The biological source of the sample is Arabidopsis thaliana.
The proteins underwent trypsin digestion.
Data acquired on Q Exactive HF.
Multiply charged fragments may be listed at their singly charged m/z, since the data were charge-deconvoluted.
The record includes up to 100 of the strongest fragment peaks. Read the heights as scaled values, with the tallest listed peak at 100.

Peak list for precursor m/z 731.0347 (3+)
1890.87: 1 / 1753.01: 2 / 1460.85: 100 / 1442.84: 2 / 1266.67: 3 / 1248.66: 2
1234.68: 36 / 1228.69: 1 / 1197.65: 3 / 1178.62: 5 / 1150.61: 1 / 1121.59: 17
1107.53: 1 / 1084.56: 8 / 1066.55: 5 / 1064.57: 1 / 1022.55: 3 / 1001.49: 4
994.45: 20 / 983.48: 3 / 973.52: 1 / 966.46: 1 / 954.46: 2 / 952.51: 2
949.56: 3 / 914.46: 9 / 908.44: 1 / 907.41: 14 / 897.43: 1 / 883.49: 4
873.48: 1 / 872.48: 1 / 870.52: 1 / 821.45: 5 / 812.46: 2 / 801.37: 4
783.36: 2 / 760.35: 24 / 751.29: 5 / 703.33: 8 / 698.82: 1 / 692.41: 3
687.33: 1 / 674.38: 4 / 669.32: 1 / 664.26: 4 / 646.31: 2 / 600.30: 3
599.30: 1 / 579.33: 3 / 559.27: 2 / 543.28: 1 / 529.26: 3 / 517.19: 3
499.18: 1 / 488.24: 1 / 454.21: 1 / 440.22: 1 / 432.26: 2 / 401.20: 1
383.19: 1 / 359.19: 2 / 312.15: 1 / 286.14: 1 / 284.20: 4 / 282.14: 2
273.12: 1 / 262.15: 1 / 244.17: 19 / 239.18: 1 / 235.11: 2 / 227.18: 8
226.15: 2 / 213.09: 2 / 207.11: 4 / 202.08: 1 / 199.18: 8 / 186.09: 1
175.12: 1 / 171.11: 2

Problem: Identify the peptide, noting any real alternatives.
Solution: LGIPTTTQASNISFGGSAEDPK (99%)

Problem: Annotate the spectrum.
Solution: {"244.17": "y2", "359.19": "y3", "488.24": "y4", "559.27": "y5", "646.31": "y6", "703.33": "y7", "760.35": "y8", "907.41": "y9", "454.21": "y9++", "994.45": "y10", "1107.53": "y11", "954.46": "y19++", "171.11": "b2", "284.20": "b3", "812.46": "b8", "883.49": "b9", "1084.56": "b11", "1197.65": "b12", "226.15": "y2-H2O", "1890.87": "y19-NH3", "952.51": "b10-H2O", "1066.55": "b11-H2O", "1266.67": "b13-H2O", "202.08": "internal GGS", "273.12": "internal ASN", "401.20": "internal PTTT", "529.26": "internal PTTTQ", "600.30": "internal PTTTQA"}

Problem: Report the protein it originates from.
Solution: AT-hook motif nuclear-localized protein 4 (AHL4, Q9FHM5), residues 315 to 336; number of other genes with the same peptide: 1.

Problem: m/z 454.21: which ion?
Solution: The ion observed at m/z 454.21 is y9++. It represents the last 9 residues (FGGSAEDPK), charge 2+.